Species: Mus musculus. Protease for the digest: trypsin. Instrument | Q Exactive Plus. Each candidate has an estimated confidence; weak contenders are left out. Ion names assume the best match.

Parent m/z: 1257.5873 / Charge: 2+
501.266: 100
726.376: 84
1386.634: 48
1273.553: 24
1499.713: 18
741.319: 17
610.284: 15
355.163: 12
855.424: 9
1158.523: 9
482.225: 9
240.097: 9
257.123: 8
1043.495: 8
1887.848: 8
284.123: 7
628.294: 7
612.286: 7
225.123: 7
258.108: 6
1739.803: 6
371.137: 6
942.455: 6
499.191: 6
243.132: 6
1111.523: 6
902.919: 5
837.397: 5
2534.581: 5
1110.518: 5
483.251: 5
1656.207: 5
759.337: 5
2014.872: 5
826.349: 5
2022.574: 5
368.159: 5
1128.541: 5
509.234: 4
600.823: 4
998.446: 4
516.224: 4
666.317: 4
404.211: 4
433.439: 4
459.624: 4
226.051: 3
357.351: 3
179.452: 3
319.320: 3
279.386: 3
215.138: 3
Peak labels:
404.211 → y4
501.266 → y5
726.376 → y7
855.424 → y8
942.455 → y9
1043.495 → y10
1158.523 → y11
1273.553 → y12
1386.634 → y13
1499.713 → y14
243.132 → b2
628.294 → b5
759.337 → b6
1128.541 → b9
483.251 → y5-H2O
837.397 → y8-H2O
225.123 → b2-H2O
482.225 → b4-H2O
610.284 → b5-H2O
741.319 → b6-H2O
1110.518 → b9-H2O
1111.523 → b9-NH3
215.138 → a2
240.097 → internal-EQ-H2O
257.123 → internal-QQ
258.108 → internal-EQ
284.123 → internal-PGE
355.163 → internal-EPQ
509.234 → internal-PQPGE
516.224 → internal-QQMQ
Putative IDs: {"ELEQQMQQILDDTSEPQPGEAK": "secure, 99%"}
Modified residues: none
Precursor mass error: +0.4 ppm
Backbone bonds with an ion: 13 of 21
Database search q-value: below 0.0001
Observed mass: 2513.160 Da